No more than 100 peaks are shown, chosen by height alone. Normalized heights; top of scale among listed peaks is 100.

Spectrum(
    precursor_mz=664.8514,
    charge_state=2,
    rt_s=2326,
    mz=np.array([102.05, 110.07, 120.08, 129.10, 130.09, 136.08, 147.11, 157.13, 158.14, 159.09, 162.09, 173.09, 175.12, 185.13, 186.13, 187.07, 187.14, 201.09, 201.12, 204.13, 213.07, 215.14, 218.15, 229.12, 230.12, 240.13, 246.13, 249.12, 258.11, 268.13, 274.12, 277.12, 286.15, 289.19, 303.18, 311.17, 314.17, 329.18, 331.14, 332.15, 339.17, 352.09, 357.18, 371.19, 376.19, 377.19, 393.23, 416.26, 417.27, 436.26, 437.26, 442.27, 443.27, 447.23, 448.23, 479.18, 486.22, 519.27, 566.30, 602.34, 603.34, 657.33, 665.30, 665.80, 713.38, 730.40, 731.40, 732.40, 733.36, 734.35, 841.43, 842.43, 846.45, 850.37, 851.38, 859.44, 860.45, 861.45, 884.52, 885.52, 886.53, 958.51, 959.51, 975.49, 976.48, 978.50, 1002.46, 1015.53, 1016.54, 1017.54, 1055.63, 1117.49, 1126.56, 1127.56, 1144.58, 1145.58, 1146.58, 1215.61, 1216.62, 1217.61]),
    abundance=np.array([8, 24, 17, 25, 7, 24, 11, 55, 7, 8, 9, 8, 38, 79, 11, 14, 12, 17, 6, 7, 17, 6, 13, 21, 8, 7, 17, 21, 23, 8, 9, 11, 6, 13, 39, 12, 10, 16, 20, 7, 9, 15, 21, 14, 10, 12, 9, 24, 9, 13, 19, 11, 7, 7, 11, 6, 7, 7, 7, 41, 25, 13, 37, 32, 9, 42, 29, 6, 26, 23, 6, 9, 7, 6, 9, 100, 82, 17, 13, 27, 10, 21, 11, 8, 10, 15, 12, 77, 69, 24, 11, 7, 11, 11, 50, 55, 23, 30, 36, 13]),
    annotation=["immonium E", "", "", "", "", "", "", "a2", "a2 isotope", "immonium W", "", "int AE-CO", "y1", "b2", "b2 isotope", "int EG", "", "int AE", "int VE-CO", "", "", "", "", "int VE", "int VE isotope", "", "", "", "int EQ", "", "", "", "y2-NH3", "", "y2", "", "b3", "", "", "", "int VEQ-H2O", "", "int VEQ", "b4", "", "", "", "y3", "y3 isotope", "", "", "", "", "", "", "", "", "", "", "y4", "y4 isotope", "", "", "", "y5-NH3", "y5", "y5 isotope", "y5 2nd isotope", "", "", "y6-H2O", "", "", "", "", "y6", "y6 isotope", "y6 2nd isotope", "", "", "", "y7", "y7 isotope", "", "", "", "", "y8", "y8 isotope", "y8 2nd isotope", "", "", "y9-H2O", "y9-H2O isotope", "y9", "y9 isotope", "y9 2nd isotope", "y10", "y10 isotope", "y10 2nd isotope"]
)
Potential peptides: {"IAEGVEQWIQR": 0.99}
Mods: none | Theoretical neutral mass: 1327.6884 Da | Precursor error: -0.2 ppm | Intensity explained: 63% | Backbone bonds with an ion: 10 of 10 | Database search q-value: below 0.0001 | Precursor neutral mass: 1327.688 Da | Order not fixed by the main ion series: none

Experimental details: The biological source of the sample is Prevotella intermedia ATCC 25611 = DSM 20706. Experimental condition: strain: ATCC 25611. Proteolysis: trypsin. Acquired on Orbitrap Fusion Lumos.